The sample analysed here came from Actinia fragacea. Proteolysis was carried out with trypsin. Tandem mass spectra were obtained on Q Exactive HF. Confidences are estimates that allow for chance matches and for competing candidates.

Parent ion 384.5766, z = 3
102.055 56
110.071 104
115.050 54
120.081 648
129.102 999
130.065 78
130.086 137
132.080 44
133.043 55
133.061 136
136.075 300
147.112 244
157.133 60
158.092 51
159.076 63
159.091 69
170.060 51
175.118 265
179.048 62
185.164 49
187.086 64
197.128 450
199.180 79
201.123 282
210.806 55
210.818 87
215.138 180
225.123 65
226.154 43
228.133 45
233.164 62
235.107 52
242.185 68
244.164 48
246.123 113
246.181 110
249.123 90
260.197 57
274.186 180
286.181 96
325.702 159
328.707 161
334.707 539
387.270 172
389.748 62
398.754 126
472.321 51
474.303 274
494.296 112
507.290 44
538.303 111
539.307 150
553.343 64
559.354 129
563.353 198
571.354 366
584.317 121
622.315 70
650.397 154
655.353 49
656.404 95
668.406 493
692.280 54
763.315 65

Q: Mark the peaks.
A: 175.118 (y1) | 274.186 (y2) | 387.270 (y3) | 474.303 (y4) | 571.354 (y5) | 286.181 (y5++) | 668.406 (y6) | 334.707 (y6++) | 398.754 (y7++) | 158.092 (y1-NH3) | 553.343 (y5-H2O) | 650.397 (y6-H2O) | 325.702 (y6-H2O++) | 389.748 (y7-H2O++) | 225.123 (b2-H2O) | 563.353 (b5-H2O) | 102.055 (a1) | 215.138 (a2) | 494.296 (internal PPSIV)

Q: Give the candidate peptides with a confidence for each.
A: ELIKPPSIVR
Conf.: firm

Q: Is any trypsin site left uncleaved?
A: None present.

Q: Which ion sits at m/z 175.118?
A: mz=175.118; ion=y1; description=the last residue (R), charge 1+